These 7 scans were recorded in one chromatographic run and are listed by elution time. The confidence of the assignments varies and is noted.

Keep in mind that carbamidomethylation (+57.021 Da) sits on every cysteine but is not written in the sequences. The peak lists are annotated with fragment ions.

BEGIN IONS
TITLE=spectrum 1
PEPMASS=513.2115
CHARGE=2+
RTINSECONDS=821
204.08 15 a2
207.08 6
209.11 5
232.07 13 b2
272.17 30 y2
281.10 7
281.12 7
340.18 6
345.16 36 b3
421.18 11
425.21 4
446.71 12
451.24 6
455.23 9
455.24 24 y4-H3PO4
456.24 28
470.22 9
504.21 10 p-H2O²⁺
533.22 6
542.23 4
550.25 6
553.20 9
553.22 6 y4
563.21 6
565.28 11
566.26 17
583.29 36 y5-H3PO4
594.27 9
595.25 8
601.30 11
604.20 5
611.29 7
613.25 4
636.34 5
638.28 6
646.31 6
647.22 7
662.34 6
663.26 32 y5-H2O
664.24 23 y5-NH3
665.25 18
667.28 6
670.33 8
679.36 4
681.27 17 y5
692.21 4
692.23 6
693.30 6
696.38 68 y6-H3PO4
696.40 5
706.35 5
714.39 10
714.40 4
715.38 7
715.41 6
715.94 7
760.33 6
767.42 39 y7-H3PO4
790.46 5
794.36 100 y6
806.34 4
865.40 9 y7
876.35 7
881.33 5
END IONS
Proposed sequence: CALQNS[+79.9663]PR
Confidence: confident, 99%

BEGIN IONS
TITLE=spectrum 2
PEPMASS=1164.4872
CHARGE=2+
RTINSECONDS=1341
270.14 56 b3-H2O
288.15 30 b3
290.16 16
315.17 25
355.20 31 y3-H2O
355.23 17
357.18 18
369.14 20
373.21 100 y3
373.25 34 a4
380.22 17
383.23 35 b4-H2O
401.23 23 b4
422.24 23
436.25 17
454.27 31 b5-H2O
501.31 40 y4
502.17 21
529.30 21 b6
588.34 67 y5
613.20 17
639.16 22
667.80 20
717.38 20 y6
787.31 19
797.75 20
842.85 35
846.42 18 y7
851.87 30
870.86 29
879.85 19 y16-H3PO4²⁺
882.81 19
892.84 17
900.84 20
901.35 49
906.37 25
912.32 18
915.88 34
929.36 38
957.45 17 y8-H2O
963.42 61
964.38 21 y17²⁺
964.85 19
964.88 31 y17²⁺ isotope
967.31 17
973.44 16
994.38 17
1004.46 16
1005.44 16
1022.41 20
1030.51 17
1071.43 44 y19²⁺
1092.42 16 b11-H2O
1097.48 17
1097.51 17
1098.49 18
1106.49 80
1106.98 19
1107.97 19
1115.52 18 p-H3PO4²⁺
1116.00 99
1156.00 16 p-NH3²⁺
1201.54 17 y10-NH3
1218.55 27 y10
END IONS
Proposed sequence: VSTLAGPSS[+79.9663]DDENEEESKPEK
Confidence: possible, 55%
Next best: VSTLAGPS[+79.9663]SDDENEEESKPEK [possible, 40%]
Same sequence; the site is what is uncertain.

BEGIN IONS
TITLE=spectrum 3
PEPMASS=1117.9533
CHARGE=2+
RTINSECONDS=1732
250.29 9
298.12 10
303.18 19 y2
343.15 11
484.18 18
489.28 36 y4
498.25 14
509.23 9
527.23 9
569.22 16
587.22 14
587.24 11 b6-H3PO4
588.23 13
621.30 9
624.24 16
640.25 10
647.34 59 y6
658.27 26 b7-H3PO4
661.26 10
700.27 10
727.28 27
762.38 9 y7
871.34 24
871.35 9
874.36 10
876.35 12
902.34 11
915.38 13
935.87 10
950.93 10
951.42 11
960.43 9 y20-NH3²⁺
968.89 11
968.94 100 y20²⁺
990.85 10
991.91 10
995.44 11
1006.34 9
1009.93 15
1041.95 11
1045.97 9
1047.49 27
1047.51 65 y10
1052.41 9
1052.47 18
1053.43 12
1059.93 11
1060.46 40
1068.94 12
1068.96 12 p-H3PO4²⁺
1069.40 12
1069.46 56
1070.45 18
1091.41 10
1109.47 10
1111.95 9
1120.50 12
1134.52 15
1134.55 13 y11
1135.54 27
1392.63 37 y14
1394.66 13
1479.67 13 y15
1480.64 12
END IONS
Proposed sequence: MS[+79.9663]PMGTASGSNSPTSDSASVQR
Confidence: likely, 80%
Next best: MSPMGT[+79.9663]ASGSNSPTSDSASVQR [unlikely, 10%]
Same sequence; the site is what is uncertain.

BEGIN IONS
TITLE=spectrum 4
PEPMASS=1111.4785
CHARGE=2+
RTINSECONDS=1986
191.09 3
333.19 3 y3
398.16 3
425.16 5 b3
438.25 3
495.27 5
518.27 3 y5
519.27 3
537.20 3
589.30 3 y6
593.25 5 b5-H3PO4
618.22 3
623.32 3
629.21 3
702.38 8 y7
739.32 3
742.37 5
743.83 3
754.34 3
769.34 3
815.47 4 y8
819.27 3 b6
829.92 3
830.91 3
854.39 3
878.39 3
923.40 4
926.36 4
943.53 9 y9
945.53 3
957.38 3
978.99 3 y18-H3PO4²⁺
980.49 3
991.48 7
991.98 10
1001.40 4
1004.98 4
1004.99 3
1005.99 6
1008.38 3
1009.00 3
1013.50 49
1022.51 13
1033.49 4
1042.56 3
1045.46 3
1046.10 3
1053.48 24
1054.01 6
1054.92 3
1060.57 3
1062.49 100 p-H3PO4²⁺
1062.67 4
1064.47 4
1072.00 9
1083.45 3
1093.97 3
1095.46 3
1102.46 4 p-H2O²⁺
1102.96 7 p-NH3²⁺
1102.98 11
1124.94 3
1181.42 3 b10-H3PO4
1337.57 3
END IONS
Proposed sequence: S[+79.9663]RTS[+79.9663]VQTEDDQLIAGQSAR
Confidence: likely, 75%
Next best: S[+79.9663]RT[+79.9663]SVQTEDDQLIAGQSAR [unlikely, 10%]; S[+79.9663]RTSVQT[+79.9663]EDDQLIAGQSAR [unlikely, 5%]
Same sequence; the site is what is uncertain.

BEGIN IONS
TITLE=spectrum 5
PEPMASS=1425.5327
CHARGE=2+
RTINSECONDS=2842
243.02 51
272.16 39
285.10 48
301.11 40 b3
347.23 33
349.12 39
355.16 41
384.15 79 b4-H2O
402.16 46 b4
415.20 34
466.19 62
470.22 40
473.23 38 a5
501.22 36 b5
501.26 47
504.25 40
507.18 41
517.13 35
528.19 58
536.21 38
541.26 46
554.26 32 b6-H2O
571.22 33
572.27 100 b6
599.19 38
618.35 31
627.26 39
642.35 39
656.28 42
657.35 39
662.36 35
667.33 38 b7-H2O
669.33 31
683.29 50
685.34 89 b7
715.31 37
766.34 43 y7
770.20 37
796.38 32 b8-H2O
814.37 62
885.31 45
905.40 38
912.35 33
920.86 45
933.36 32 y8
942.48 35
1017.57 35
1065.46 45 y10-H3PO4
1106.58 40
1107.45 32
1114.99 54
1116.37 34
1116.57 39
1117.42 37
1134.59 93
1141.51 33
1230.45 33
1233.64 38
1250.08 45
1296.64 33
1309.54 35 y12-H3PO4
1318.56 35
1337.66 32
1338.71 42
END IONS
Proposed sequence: GQDTVAIEGFT[+79.9663]DEEDTES[+79.9663]GGEGQYR
Confidence: likely, 80%
Next best: GQDTVAIEGFT[+79.9663]DEEDT[+79.9663]ESGGEGQYR [unlikely, 10%]
Same sequence; the site is what is uncertain.

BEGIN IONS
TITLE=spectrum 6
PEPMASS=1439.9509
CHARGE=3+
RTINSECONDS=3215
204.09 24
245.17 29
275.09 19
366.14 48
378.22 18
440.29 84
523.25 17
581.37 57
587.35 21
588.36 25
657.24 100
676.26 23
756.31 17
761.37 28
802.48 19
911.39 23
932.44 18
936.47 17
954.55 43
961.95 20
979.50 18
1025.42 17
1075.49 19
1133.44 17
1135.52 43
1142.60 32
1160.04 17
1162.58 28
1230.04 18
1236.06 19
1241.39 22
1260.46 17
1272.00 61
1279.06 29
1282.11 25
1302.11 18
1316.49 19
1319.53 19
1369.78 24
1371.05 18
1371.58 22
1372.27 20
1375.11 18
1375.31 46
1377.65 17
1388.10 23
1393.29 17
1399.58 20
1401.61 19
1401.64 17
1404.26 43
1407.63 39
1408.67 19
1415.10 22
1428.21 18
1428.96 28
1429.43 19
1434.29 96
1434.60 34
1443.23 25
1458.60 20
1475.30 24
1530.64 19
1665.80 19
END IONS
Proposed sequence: no confident match

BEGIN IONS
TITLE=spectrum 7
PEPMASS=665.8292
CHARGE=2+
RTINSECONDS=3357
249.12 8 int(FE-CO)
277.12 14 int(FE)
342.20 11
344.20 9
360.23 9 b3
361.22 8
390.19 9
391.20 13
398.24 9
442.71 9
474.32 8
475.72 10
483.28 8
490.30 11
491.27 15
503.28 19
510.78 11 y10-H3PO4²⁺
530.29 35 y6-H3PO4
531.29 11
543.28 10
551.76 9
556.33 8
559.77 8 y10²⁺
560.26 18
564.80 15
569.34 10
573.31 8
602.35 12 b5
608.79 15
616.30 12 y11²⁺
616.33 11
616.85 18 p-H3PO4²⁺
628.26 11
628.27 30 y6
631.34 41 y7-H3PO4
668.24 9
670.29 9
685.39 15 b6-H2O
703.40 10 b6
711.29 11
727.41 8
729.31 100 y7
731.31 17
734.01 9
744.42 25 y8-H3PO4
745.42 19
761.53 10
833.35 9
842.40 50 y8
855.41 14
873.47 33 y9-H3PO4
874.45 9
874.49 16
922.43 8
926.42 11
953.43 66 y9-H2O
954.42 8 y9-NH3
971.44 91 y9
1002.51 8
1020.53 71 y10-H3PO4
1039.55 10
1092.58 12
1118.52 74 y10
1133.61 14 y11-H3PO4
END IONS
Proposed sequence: VLFELTGLS[+79.9663]GSK
Confidence: possible, 55%
Next best: VLFELTGLSGS[+79.9663]K [possible, 45%]
Same sequence; the site is what is uncertain.

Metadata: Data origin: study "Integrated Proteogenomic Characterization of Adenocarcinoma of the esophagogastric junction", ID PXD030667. The sample was prepared from Homo sapiens. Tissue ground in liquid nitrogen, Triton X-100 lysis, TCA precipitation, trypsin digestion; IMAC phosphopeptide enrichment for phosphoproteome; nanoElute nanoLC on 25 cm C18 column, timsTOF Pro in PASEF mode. The protease used was trypsin.